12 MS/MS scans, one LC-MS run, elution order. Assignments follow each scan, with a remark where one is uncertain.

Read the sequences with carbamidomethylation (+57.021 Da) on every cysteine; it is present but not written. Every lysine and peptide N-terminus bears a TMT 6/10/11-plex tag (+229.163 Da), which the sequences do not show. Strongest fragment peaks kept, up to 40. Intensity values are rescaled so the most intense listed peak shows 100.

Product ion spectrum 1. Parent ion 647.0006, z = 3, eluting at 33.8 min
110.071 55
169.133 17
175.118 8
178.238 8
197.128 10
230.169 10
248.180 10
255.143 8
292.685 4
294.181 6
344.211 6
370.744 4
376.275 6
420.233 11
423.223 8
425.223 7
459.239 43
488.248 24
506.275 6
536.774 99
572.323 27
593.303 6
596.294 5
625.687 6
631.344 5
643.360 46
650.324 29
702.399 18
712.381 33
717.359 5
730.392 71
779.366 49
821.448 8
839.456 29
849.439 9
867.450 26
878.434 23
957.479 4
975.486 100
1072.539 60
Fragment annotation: 110.07 -> Imm-H, 169.13 -> int PV-CO, 175.12 -> y1, 197.13 -> int PV, 230.17 -> whole tag, 255.14 -> y2-NH3, 294.18 -> int PPV, 344.21 -> b1, 423.22 -> int PPVE, 425.22 -> b6-H2O^2+, 459.24 -> b2, 488.25 -> y9^2+, 506.28 -> y4, 536.77 -> y10^2+, 572.32 -> b3, 593.30 -> y5, 596.29 -> y11-H2O^2+, 643.36 -> b4, 650.32 -> y6, 702.40 -> a5, 712.38 -> b5-H2O, 717.36 -> b12^2+, 730.39 -> b5, 779.37 -> y7, 839.46 -> a6, 849.44 -> b6-H2O, 867.45 -> b6, 878.43 -> y8, 957.48 -> y9-H2O, 975.49 -> y9, 1072.54 -> y10
Possible peptides:
1. NDIASHPPVEGSYAPR: 99%
Intensity explained: 93%; Stretches of unproven order: Y13-P15

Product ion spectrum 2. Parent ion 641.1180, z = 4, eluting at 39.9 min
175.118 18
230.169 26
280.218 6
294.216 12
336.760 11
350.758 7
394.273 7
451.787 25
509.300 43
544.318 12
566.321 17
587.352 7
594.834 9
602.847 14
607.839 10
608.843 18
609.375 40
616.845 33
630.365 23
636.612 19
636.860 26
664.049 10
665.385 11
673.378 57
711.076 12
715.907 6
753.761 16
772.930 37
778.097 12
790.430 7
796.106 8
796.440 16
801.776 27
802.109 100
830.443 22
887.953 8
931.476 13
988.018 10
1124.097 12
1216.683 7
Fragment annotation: 175.12 -> y1, 230.17 -> whole tag, 294.22 -> b1^2+, 350.76 -> b2^2+, 394.27 -> b3^2+, 451.79 -> b4^2+, 509.30 -> b5^2+, 544.32 -> y4, 566.32 -> b6^2+, 587.35 -> b10^3+, 607.84 -> b7-H2O^2+, 608.84 -> y8^2+, 616.85 -> b7^2+, 630.37 -> b11^3+, 636.61 -> precursor-H2O^4+, 636.86 -> precursor-NH3^4+, 665.39 -> y9^2+, 711.08 -> b13^3+, 715.91 -> y10^2+, 753.76 -> b14^3+, 772.93 -> y11^2+, 796.44 -> b15^3+, 830.44 -> y12^2+, 887.95 -> y13^2+, 931.48 -> y14^2+, 988.02 -> y15^2+, 1216.68 -> y8
Possible peptides:
1. KLSDDNTIGKEEIQQR: 99%
Intensity explained: 59%; Stretches of unproven order: G9-K10

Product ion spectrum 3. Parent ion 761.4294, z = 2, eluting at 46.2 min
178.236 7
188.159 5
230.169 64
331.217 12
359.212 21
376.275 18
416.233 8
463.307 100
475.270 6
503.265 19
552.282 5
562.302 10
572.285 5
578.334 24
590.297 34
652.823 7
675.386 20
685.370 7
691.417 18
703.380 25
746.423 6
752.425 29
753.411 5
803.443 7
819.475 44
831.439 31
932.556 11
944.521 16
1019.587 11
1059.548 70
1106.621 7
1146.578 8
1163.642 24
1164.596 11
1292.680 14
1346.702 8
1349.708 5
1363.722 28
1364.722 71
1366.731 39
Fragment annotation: 230.17 -> whole tag, 331.22 -> a1, 359.21 -> b1, 376.28 -> y1, 416.23 -> b2, 463.31 -> y2, 475.27 -> a3, 503.27 -> b3, 562.30 -> a4, 572.29 -> b4-H2O, 578.33 -> y3, 590.30 -> b4, 675.39 -> a5, 685.37 -> b5-H2O, 691.42 -> y4, 703.38 -> b5, 752.43 -> precursor-H2O^2+, 803.44 -> a7, 819.48 -> y6, 831.44 -> b7, 932.56 -> y7, 944.52 -> b8, 1019.59 -> y8, 1059.55 -> b9, 1106.62 -> y9, 1146.58 -> b10, 1163.64 -> y10
Possible peptides:
1. EGSSIGAIDSK: 99%
Intensity explained: 76%; Stretches of unproven order: G6-A7

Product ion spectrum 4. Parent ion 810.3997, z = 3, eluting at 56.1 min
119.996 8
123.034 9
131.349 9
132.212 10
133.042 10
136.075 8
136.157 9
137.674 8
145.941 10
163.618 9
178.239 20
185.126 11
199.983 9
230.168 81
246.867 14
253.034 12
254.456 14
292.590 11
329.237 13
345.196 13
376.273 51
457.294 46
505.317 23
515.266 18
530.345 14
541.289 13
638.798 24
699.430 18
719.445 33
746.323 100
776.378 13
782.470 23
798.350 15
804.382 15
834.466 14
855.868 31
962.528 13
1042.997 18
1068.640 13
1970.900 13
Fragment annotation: 133.04 -> Imm-C(cam), 136.08 -> Imm-Y, 230.17 -> whole tag, 345.20 -> b1, 376.27 -> y1, 505.32 -> y2, 541.29 -> b3-NH3, 719.45 -> y4, 798.35 -> b11^2+, 804.38 -> precursor-H2O^3+, 834.47 -> y5, 855.87 -> b12^2+, 962.53 -> y6, 1043.00 -> y15^2+
Possible peptides:
1. DGRPLCESCYQDTLEK: 90%
Intensity explained: 43%; Stretches of unproven order: G2-Y10, T13-L14

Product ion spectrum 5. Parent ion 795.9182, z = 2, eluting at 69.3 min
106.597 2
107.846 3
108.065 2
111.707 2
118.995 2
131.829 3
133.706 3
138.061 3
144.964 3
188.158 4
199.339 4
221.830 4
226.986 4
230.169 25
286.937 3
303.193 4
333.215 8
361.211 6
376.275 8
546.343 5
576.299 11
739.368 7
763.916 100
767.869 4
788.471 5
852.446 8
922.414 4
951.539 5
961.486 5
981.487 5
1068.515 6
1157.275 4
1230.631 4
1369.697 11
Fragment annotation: 230.17 -> whole tag, 333.22 -> a1, 361.21 -> b1, 376.28 -> y1, 546.34 -> y3-CH4SO, 576.30 -> b3, 739.37 -> b4, 763.92 -> precursor-CH4SO^2+, 788.47 -> y5-CH4SO, 852.45 -> b5, 951.54 -> y6-CH4SO, 981.49 -> b6, 1068.52 -> b7, 1230.63 -> y8
Possible peptides:
1. MSQYLESM(+15.99)K: 99%
Intensity explained: 73%; Stretches of unproven order: S2-Q3

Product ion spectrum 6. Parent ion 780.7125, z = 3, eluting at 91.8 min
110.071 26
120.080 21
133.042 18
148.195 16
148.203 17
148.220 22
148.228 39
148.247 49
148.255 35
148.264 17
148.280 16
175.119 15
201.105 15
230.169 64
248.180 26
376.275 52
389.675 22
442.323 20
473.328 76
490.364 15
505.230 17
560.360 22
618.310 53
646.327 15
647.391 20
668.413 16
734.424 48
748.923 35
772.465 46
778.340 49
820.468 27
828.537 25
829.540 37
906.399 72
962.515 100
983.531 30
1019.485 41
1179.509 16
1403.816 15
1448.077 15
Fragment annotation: 133.04 -> Imm-C(cam), 230.17 -> whole tag, 376.28 -> y1, 473.33 -> y2, 505.23 -> b2, 560.36 -> y3, 618.31 -> b3, 647.39 -> y4, 734.42 -> y5, 778.34 -> b4, 906.40 -> b5, 962.52 -> y7, 1019.49 -> b6, 1179.51 -> b7
Possible peptides:
1. DCLCQLCAQPMSSSPK: 99%
Intensity explained: 51%; Stretches of unproven order: D1-C2, A8-Q9, P10-M11

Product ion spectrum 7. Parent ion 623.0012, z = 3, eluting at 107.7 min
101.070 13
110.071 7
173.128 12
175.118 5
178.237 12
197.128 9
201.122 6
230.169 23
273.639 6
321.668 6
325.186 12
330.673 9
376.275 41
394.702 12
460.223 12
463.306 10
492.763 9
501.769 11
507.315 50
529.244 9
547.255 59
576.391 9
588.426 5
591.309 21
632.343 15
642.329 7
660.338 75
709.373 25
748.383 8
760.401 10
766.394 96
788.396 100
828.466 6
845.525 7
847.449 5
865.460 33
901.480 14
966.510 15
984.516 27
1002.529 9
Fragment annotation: 101.07 -> Imm-Q, 173.13 -> int SI-CO, 201.12 -> int SI, 230.17 -> whole tag, 376.28 -> y1, 460.22 -> b2, 507.32 -> y2, 529.24 -> b3-H2O, 547.26 -> b3, 632.34 -> a4, 642.33 -> b4-H2O, 660.34 -> b4, 709.37 -> y4, 748.38 -> y5-H2O, 760.40 -> a5, 766.39 -> y5, 788.40 -> b5, 847.45 -> y6-H2O, 865.46 -> y6, 901.48 -> b6, 966.51 -> y7, 984.52 -> b7-H2O, 1002.53 -> b7
Possible peptides:
1. DDSIQITVGSDMK: 99%
Intensity explained: 81%; Stretches of unproven order: D1-D2, S10-D11

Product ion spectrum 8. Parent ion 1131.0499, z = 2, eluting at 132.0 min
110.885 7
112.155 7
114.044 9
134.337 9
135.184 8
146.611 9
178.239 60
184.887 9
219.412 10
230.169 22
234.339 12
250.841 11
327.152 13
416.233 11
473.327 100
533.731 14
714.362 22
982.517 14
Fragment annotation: 230.17 -> whole tag, 416.23 -> b2, 473.33 -> y2, 714.36 -> b5-CH4SO
Possible peptides:
1. ADM(+15.99)NTFPNFNFEDPK: 60%

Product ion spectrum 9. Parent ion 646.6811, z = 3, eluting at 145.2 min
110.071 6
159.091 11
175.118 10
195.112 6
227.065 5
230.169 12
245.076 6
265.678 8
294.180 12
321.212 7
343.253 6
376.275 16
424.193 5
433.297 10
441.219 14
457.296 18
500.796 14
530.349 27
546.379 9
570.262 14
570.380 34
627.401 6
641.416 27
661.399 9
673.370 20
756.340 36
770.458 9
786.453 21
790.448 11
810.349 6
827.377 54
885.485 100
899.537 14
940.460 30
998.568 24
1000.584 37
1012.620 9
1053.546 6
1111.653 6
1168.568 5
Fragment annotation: 110.07 -> Imm-H, 159.09 -> Imm-W, 175.12 -> y1, 227.07 -> int ED-H2O, 230.17 -> whole tag, 245.08 -> int ED, 343.25 -> b1, 424.19 -> y3-NH3, 441.22 -> y3, 457.30 -> b2, 570.26 -> y4, 570.38 -> b3, 641.42 -> b4, 756.34 -> y5, 770.46 -> b5, 810.35 -> y6-NH3, 827.38 -> y6, 885.49 -> b6, 940.46 -> y7, 998.57 -> b7, 1053.55 -> y8, 1111.65 -> b8, 1168.57 -> y9
Possible peptides:
1. INLAEDILAWEHER: 99%
Intensity explained: 65%; Stretches of unproven order: H12-E13

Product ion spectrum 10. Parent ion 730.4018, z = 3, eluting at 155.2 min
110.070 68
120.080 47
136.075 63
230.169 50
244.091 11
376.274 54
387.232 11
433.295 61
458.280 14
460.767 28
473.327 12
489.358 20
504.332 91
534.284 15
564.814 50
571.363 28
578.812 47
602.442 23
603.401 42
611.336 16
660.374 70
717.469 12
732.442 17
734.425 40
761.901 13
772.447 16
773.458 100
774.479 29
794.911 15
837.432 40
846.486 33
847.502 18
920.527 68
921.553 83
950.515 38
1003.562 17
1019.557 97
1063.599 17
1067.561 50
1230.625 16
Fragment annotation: 120.08 -> Imm-F, 136.08 -> Imm-Y, 230.17 -> whole tag, 244.09 -> int NE, 376.27 -> y1, 433.30 -> y2, 504.33 -> y3, 603.40 -> y4, 660.37 -> b4, 732.44 -> y5, 773.46 -> b5, 846.49 -> y6, 920.53 -> b6, 1003.56 -> b7-CH4SO, 1067.56 -> b7, 1230.63 -> b8
Possible peptides:
1. TSLELFM(+15.99)YLNEVAGK: 99%
Intensity explained: 51%; Stretches of unproven order: T1-E4

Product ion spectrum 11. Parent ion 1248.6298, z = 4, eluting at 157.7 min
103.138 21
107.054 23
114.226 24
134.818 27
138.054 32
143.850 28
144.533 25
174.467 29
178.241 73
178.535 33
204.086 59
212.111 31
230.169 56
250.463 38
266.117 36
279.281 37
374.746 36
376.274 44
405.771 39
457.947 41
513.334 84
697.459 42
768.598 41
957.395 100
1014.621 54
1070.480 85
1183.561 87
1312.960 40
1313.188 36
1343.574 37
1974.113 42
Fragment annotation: 230.17 -> whole tag, 376.27 -> y1, 405.77 -> y5^2+, 513.33 -> y2, 697.46 -> y4, 957.40 -> b6, 1014.62 -> y7, 1070.48 -> b7, 1183.56 -> b8
Possible peptides:
1. DYCGTMIIEGEEAPIAYTLDDTKPDGNYAAIMGFILAHK: 60%

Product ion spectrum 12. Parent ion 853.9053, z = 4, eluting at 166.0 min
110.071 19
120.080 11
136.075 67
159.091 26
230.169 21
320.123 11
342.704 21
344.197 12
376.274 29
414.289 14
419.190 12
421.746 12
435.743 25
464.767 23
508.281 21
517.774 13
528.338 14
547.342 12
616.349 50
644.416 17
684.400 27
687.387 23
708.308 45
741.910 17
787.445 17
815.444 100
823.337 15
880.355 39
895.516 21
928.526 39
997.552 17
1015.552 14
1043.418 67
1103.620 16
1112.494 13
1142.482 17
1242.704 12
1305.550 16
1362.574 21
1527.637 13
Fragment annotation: 136.08 -> Imm-Y, 230.17 -> whole tag, 414.29 -> b2, 616.35 -> b4, 687.39 -> b5, 708.31 -> y6, 787.45 -> a6, 815.44 -> b6, 823.34 -> y7, 880.36 -> y8, 928.53 -> b7, 997.55 -> b8-H2O, 1015.55 -> b8, 1043.42 -> y9, 1142.48 -> y10, 1305.55 -> y11, 1362.57 -> y12
Possible peptides:
1. ALSDAQISYSVVEQACVGYVYGDSTCGQR: 90%
Intensity explained: 60%; Stretches of unproven order: A1-L2, S3-D4, Y9-V17, S24-R29

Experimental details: Sample species: Felis catus. Sample conditions: material: kidney cortex. enzyme=trypsin. Mass spectrometer used: Orbitrap Fusion Lumos.